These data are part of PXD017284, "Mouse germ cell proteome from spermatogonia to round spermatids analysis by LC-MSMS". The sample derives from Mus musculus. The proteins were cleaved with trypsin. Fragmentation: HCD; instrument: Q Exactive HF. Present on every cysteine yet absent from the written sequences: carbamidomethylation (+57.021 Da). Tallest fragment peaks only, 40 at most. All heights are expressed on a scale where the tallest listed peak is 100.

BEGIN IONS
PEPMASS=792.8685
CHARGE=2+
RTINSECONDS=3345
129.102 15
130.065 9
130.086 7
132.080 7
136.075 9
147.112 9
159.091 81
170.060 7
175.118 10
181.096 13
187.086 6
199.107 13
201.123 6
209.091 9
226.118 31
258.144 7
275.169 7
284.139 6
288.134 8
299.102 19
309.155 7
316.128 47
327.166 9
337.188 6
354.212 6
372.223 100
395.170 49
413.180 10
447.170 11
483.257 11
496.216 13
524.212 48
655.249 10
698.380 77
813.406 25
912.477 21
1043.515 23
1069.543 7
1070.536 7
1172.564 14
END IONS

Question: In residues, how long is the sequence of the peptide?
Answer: Residue count: 13.

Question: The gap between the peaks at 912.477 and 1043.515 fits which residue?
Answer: The observed gap, 131.038, agrees with the residue mass of methionine (M), 131.040.

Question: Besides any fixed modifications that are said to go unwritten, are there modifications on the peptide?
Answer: No modification to report.

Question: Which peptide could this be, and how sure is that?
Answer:
1) EPWEMVDPTQPQK: 99%

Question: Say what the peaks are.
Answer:
- 147.112: y1 +K
- 275.169: y2 +Q
- 372.223: y3 +P
- 698.380: y6 +PTQ
- 813.406: y7 +D
- 912.477: y8 +V
- 1043.515: y9 +M
- 1172.564: y10 +E
- 413.180: b3 +EPW
- 129.102: y1-18
- 130.086: y1-17
- 258.144: y2-17
- 354.212: y3-18
- 483.257: y4-17
- 209.091: b2-18
- 395.170: b3-18
- 524.212: b4-18
- 655.249: b5-18
- 199.107: a2
- 226.118: int(QP)
- 284.139: int(PW)
- 288.134: int(WE-28)
- 309.155: int(PTQ-18)
- 316.128: int(WE)
- 327.166: int(PTQ)
- 447.170: int(WEM)
- 159.091: imm(W)

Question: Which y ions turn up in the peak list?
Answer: y1, y2, y3, y6, y7, y8, y9 and y10.

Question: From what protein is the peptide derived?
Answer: Normal mucosa of esophagus-specific gene 1 protein (Nmes1, Q810Q5), residues 49 to 61.